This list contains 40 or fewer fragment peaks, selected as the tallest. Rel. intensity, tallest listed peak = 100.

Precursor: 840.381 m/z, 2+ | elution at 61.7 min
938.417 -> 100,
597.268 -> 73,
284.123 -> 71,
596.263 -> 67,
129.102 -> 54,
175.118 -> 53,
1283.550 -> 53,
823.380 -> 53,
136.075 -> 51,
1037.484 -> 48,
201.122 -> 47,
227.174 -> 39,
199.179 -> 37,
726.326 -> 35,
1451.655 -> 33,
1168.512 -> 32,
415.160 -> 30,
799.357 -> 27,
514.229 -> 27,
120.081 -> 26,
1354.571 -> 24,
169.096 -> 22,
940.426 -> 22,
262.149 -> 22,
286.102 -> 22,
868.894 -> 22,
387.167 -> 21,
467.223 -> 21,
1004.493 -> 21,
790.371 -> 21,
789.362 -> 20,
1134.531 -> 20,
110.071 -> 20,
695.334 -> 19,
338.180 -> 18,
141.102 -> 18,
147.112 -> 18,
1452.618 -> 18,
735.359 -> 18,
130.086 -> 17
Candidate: EVPADMVDQVEEYR (confidence 99%)
Chemical formula: C71H110N18O27S
Calculated monoisotopic mass: 1678.7509 Da
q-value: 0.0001
Peak identities:
y1 175.12
y2 338.18
y3 467.22
y4 596.26
y5 695.33
y6 823.38
y7 938.42
y8 1037.48
y9 1168.51
y10 1283.55
y11 1354.57
y12 1451.66
y12²⁺ 726.33
a2 201.12
internal PA-CO 141.10
internal PA 169.10
internal PAD 284.12
internal PADM 415.16
internal PADMV 514.23
immonium Y 136.08

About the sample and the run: Derived from Vibrio cholerae O1 biovar El Tor str. N16961. Experimental condition: material: cell lysate immunoprecipitate; genotype: wild type with SPA-tagged vcdP over-expression plasmid; treatment: anti-FLAG pull-down; medium: LB; time: mid-log phase. Proteolysis: trypsin. Recorded with HCD fragmentation (instrument: Q Exactive Plus).